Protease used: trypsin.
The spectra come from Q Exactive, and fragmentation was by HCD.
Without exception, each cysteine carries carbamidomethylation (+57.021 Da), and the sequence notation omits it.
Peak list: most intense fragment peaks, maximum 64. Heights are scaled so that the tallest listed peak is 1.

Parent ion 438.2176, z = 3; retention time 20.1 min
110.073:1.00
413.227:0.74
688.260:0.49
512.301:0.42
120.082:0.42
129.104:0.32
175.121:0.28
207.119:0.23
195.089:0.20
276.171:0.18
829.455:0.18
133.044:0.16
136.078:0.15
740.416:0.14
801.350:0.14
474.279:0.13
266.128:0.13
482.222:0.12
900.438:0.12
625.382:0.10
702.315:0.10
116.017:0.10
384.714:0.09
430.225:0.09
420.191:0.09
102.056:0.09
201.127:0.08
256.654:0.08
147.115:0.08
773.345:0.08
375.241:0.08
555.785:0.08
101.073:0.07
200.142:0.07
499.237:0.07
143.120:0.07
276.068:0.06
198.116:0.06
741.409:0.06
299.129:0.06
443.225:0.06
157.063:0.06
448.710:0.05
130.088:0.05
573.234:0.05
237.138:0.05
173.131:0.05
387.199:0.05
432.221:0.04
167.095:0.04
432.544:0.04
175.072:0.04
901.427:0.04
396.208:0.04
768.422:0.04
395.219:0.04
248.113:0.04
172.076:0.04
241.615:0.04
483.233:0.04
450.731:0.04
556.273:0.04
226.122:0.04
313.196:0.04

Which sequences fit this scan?
HGAFCDLVHTR [very strong, 99%]

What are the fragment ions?
y1 175.121, y2 276.171, y3 413.227, y3++ 207.119, y4 512.301, y4++ 256.654, y5 625.382, y5++ 313.196, y6 740.416, y7 900.438, y7++ 450.731, b2 195.089, b3 266.128, b5 573.234, b6 688.260, b7 801.350, y3-H2O 395.219, y3-NH3 396.208, y3-H2O++ 198.116, b3-H2O 248.113, a2 167.095, a7 773.345, parent-H2O+++ 432.221, parent-NH3+++ 432.544, internal-VH 237.138, internal-CD 276.068, H immonium 110.073, F immonium 120.082, C(cam) immonium 133.044

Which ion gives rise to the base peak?
m/z 110.073 corresponds to H immonium, i.e. the immonium ion of histidine.

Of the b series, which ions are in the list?
b2, b3, b5, b6 and b7.